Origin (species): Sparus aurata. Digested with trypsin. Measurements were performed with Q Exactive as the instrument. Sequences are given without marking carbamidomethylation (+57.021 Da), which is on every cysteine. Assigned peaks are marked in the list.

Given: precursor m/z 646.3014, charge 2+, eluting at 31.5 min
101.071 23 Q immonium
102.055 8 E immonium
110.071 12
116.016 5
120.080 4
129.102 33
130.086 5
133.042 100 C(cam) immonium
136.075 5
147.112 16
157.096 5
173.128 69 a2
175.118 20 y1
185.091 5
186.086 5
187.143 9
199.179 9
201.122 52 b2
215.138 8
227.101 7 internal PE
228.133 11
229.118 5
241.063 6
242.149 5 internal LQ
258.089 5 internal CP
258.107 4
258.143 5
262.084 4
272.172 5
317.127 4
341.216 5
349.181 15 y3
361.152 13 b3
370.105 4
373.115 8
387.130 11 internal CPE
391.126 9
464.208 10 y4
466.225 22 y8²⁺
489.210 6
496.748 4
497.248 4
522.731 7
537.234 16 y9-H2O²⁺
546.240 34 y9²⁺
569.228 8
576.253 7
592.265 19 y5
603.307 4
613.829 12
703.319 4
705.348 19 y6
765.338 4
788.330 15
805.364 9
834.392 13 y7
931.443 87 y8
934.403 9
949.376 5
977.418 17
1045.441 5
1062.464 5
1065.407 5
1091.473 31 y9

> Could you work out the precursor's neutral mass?
Mass (neutral) 1290.588 Da, computed as (m/z − 1.00728) × 2.

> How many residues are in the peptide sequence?
Residues: 11.

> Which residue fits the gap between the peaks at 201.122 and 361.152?
The spacing comes out at 160.030. That corresponds to cysteine (C) with carbamidomethylation, residue mass 160.031.

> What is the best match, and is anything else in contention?
TVCPELQDSSR
Conf.: 99%

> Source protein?
Im:7138535 (im:7138535, A0A671WVP8), residues 46 to 56.

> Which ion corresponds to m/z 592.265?
m/z 592.265 is identified as y5, representing the last 5 residues (QDSSR), charge 1+.